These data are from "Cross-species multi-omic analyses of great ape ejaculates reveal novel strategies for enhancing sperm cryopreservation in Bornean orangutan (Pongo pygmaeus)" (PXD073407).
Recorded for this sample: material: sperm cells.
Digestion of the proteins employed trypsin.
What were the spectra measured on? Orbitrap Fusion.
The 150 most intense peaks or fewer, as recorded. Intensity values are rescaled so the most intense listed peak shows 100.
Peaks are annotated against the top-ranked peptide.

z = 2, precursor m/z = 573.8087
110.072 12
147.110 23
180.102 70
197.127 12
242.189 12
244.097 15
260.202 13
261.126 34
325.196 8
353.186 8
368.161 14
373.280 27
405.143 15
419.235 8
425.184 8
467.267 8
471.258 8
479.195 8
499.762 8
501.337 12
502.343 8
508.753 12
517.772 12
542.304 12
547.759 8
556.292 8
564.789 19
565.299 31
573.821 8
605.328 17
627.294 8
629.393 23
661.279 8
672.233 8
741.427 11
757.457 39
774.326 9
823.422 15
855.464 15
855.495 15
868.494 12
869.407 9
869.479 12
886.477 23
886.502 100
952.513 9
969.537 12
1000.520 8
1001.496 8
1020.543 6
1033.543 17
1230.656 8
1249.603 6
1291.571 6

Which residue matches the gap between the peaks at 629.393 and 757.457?
That is a gap of 128.064, so it matches glutamine (Q) (residue mass 128.059).

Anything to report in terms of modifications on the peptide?
Yes - oxidation on M2.

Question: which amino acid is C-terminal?
K (lysine).

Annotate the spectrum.
147.110 -> y1 +K, 373.280 -> y3 +LL, 501.337 -> y5 +GA, 629.393 -> y6 +Q, 757.457 -> y7 +Q, 886.502 -> y8 +E, 1033.543 -> y9 +M(ox), 261.126 -> b2 +LM(ox), 1000.520 -> b9, 868.494 -> y8-H2O, 869.479 -> y8-NH3, 969.537 -> y9-CH4SO, 508.753 -> y9-NH3²⁺, 197.127 -> b2-CH4SO, 869.407 -> b8-H2O, 565.299 -> p-NH3²⁺, 405.143 -> int(M(ox)EQ), 502.343 -> y5 13C

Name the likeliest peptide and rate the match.
* LM(ox)EQQGALLK (high)

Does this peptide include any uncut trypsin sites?
No, none.

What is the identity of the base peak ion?
The ion at m/z 886.502 is y8, corresponding to the last 8 residues (EQQGALLK), charge 1+.